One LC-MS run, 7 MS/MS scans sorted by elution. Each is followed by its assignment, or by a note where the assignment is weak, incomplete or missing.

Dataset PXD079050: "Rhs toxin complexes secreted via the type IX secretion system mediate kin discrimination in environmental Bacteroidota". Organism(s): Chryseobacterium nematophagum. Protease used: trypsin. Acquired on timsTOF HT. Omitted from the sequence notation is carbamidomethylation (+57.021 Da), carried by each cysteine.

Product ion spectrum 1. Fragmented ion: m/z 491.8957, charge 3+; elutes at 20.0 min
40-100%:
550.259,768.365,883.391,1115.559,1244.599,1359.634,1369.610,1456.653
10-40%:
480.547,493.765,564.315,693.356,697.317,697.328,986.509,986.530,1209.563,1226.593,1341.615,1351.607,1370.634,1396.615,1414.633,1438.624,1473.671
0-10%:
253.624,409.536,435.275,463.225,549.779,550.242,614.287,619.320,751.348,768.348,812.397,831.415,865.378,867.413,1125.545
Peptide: NDEERHEEFIR
Assignment confidence: 99%
Other possibilities: n/a
Modifications: none
Elemental formula: C61H92N20O23
Matched intensity: 40%
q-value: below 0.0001
Interpreted peaks: 435.275: y(3); 493.765: y(7)++; 549.779: y(8)-NH3++; 564.315: y(4); 614.287: y(9)-NH3++; 693.356: y(5); 812.397: y(6)-H2O; 986.509: y(7); 1115.559: y(8); 1226.593: y(9)-H2O; 1244.599: y(9); 1341.615: y(10)-H2O; 1359.634: y(10); 1473.671: precursor
Another precursor seems to contribute: VDAFSSNSR (2+), giving 463.225: y(4); 550.259: y(5); 697.328: y(6); 768.365: y(7); 883.391: y(8)

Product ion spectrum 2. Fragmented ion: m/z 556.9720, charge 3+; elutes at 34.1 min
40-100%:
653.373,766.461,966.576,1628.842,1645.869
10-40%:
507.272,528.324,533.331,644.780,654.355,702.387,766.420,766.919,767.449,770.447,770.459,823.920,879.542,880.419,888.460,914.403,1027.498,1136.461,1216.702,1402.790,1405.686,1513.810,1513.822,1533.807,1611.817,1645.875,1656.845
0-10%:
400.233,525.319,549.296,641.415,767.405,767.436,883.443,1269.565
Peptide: FNNEVVPVEIPQRK
Assignment confidence: 90%
Other possibilities: n/a
Modifications: none
Elemental formula: C75H121N21O22
Matched intensity: 18%
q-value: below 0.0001
Interpreted peaks: 528.324: y(4); 533.331: y(9)++; 641.415: y(5); 770.447: y(6); 966.576: y(8)

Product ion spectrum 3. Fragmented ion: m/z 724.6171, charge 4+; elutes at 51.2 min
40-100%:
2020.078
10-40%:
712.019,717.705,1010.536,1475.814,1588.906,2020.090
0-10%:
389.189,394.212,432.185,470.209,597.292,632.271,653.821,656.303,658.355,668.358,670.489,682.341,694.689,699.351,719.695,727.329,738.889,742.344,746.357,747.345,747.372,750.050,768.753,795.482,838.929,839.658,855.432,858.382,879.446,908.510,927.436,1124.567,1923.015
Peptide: EINMSGIMPGNYIISVETQTQTVNKK
Assignment confidence: 60%
Other possibilities: n/a
Interpreted peaks: 432.185: internal PGNY; 470.209: b(4)-H2O; 632.271: b(6); 658.355: internal PGNYII; 717.705: y(19)+++; 858.382: b(8)-H2O; 1010.536: y(18)++; 1475.814: y(13); 1588.906: y(14); 1923.015: y(17); 2020.078: y(18)

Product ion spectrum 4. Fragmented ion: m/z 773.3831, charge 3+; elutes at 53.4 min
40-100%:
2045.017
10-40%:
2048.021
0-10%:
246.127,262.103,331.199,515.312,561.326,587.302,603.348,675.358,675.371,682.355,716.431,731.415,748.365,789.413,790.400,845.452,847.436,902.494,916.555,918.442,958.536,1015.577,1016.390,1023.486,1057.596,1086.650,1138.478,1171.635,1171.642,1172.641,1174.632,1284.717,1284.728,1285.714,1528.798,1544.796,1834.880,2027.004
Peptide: CIPLDEDMEEGISLISGKPSK
Assignment confidence: 90%
Other possibilities: n/a
Modifications: only the fixed ones
Elemental formula: C98H164N24O36S2
Matched intensity: 45%
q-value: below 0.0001
Interpreted peaks: 246.127: a(2); 331.199: y(3); 603.348: y(6); 716.431: y(7); 916.555: y(9); 1086.650: y(11); 1834.880: y(17); 2027.004: y(19)-H2O; 2045.017: y(19)

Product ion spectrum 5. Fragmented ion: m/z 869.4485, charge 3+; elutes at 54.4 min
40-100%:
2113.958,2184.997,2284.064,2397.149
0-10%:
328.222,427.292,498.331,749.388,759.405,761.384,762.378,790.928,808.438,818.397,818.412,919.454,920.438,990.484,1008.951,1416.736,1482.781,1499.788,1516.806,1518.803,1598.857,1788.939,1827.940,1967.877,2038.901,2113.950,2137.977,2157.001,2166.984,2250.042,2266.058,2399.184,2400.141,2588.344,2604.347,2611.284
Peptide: LRLSNLDLQDFTTVATGGATLDER
Assignment confidence: 90%
Other possibilities: n/a
Modifications: none
Elemental formula: C111H184N32O40
Matched intensity: 8%
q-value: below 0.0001
Interpreted peaks: 759.405: b(13)++; 761.384: y(7); 818.397: y(8); 919.454: y(9); 990.484: y(10); 1416.736: b(12); 1499.788: b(13)-H2O; 1598.857: b(14)-H2O; 1788.939: b(16); 1827.940: b(17)-H2O

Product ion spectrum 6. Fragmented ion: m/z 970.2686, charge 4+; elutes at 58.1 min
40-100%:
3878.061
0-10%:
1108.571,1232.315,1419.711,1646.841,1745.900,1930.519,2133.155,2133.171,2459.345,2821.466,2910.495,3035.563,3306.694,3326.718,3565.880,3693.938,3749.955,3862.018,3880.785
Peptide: AIELKPDMANAHQNLVYTIIGDDAKVVDEINALRK
Assignment confidence: 60%
Other possibilities: n/a
Interpreted peaks: 1108.571: y(30)+++; 1419.711: b(13); 1646.841: b(15); 1745.900: b(16); 2133.155: y(19); 2459.345: y(22); 2821.466: b(26); 3035.563: b(28); 3306.694: y(30)-NH3; 3693.938: y(33); 3878.061: precursor

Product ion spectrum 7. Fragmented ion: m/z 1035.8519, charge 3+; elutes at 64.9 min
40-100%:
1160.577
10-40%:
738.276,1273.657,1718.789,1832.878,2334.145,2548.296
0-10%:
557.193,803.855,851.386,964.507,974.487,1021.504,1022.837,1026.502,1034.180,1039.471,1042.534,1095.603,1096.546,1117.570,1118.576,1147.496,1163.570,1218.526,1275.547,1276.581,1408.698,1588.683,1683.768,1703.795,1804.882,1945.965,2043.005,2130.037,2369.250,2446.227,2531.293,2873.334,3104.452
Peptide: EAMNEYPASAVIENSLIIPPCFIGENVK
Assignment confidence: 60%
Other possibilities: n/a
Interpreted peaks: 557.193: b(5)-H2O; 738.276: b(6); 1160.577: y(10); 1273.657: y(11); 1276.581: b(12); 1588.683: b(15)-H2O; 1804.882: a(17); 1832.878: b(17); 1945.965: b(18); 2043.005: b(19); 2531.293: y(23)